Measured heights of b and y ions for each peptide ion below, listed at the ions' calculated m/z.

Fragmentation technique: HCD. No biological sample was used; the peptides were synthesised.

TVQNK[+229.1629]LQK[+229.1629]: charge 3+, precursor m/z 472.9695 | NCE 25
201.123 = 20.00% [b2]
376.276 = 60.01% [y1]
400.745 = 20.00% [b5^2]
487.842 = 39.99% [y4^2]
504.334 = 60.01% [y2]
544.863 = 60.01% [y5^2]
608.893 = 100.00% [y6^2]
617.418 = 39.99% [y3]

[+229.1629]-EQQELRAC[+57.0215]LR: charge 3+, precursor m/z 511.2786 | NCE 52
175.119 = 100.00% [y1]
288.203 = 16.00% [y2]
338.190 = 1.00% [y5^2]
359.213 = 75.98% [b1]
394.732 = 11.00% [y6^2]
448.234 = 17.00% [y3]
487.271 = 64.01% [b2]
507.283 = 8.00% [b6^2]
519.271 = 43.99% [y4]
542.801 = 1.00% [b7^2]
615.330 = 27.00% [b3]
744.373 = 14.00% [b4]
857.457 = 6.00% [b5]
1173.616 = 1.00% [y9]

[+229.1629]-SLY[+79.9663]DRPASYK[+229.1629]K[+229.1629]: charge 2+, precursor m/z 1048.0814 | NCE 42
317.202 = 79.98% [b1]
376.276 = 54.00% [y1]
430.286 = 47.00% [b2]
576.363 = 12.00% [y6^2]
654.414 = 100.00% [y7^2]
673.316 = 18.01% [b3]
733.534 = 27.00% [y2]
788.343 = 64.01% [b4]
896.597 = 17.00% [y3]
944.444 = 17.00% [b5]
983.629 = 21.00% [y4]
1151.719 = 68.99% [y6]
1307.820 = 18.99% [y7]

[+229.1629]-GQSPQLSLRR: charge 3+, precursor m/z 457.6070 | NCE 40
175.119 = 100.00% [y1]
222.656 = 1.00% [y3^2]
266.172 = 3.00% [y4^2]
287.192 = 9.00% [b1]
322.714 = 3.00% [y5^2]
331.220 = 33.01% [y2]
415.250 = 37.01% [b2]
435.269 = 7.00% [y7^2]
478.785 = 4.00% [y8^2]
502.282 = 68.99% [b3]
531.336 = 7.00% [y4]
598.851 = 7.00% [b9^2]
599.335 = 10.00% [b4]
644.420 = 7.00% [y5]
727.394 = 15.00% [b5]
772.479 = 3.00% [y6]
840.478 = 3.00% [b6]
869.532 = 3.00% [y7]
927.510 = 2.00% [b7]
956.564 = 1.00% [y8]

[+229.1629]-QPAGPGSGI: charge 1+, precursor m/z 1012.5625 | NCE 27
358.229 = 48.00% [b1]
430.230 = 8.00% [y5]
455.282 = 3.00% [b2]
487.251 = 12.00% [y6]
526.319 = 23.00% [b3]
558.288 = 2.00% [y7]
583.340 = 24.00% [b4]
655.341 = 100.00% [y8]
737.414 = 4.00% [b6]
824.446 = 10.00% [b7]
881.468 = 5.00% [b8]

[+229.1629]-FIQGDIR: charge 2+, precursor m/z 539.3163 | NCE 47
175.119 = 52.00% [y1]
288.203 = 100.00% [y2]
377.239 = 32.01% [b1]
490.323 = 12.00% [b2]
588.310 = 1.00% [y5]
618.381 = 3.00% [b3]
675.403 = 2.00% [b4]
701.394 = 2.00% [y6]
790.430 = 8.00% [b5]

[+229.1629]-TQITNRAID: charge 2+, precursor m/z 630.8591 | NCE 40
247.129 = 6.00% [y2]
331.218 = 36.01% [b1]
459.276 = 73.00% [b2]
472.280 = 100.00% [b6^2]
474.267 = 10.00% [y4]
507.798 = 31.01% [b7^2]
564.340 = 17.00% [b8^2]
572.361 = 52.98% [b3]
673.408 = 37.01% [b4]
689.358 = 17.00% [y6]
787.451 = 21.00% [b5]
802.442 = 10.00% [y7]
930.500 = 20.00% [y8]
943.552 = 13.00% [b6]

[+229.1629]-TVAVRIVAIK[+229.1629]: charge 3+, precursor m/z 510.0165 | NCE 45
331.218 = 28.00% [b1]
376.276 = 68.99% [y1]
378.750 = 28.00% [b5^2]
430.286 = 43.99% [b2]
435.292 = 4.00% [b6^2]
464.829 = 2.00% [y6^2]
484.826 = 7.00% [b7^2]
489.360 = 37.01% [y2]
501.323 = 100.00% [b3]
514.363 = 2.00% [y7^2]
520.345 = 10.00% [b8^2]
549.882 = 4.00% [y8^2]
560.397 = 56.98% [y3]
576.887 = 4.00% [b9^2]
599.416 = 11.00% [y9^2]
600.392 = 35.01% [b4]
659.465 = 29.00% [y4]
756.493 = 2.00% [b5]
772.549 = 14.00% [y5]
869.577 = 1.00% [b6]
968.645 = 6.00% [b7]
1039.682 = 6.00% [b8]
1152.767 = 1.00% [b9]